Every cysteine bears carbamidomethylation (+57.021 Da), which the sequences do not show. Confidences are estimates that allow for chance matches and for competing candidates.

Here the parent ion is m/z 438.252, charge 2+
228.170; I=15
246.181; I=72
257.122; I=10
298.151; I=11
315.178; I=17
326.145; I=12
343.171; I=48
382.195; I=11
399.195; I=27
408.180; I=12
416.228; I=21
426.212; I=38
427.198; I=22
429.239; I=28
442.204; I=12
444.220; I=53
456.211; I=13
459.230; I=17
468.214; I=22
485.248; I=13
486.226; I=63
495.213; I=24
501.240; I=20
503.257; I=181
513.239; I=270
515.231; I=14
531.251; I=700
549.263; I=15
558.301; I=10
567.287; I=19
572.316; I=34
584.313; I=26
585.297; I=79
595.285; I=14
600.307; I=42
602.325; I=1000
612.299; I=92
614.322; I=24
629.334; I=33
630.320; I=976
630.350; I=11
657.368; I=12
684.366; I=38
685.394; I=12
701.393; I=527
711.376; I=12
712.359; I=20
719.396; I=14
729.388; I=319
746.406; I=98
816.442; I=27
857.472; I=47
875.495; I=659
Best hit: RGETSVVK (near certain, 99%)
Molecular formula: C36H66N12O13 | Theoretical neutral mass: 874.4872 Da | Intensity explained: 84% | Bond coverage: 6 of 7 | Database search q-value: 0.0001 | Protein: DUF1993 domain-containing protein (CCNA_03769, A0A0H3CD32) | Location: 121-128 | Taxon: Caulobacter vibrioides | Neutral mass: 874.489 Da
Peak identities: y(2) at 246.181, y(7) at 719.396, b(3) at 343.171, b(4) at 444.220, b(5) at 531.251, b(6) at 630.320, b(7) at 729.388, y(2)-H2O at 228.170, b(3)-NH3 at 326.145, b(4)-H2O at 426.212, b(4)-NH3 at 427.198, b(5)-H2O at 513.239, b(5)-H2O 2+ at 257.122, b(7)-H2O at 711.376, b(7)-NH3 at 712.359, a(3) at 315.178, a(4) at 416.228, a(5) at 503.257, a(6) at 602.325, a(7) at 701.393, p at 875.495

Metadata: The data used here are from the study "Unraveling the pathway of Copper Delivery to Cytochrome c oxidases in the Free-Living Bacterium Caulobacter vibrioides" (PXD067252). This one is from Caulobacter vibrioides NA1000. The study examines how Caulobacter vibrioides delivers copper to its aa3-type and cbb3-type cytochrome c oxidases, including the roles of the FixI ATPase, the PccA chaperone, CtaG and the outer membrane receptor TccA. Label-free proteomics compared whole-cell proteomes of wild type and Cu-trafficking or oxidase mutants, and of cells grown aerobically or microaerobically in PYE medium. The sample: strain: NA1000; material: whole cells. Proteins were subjected to digestion with trypsin. Instrument for these spectra: timsTOF Pro.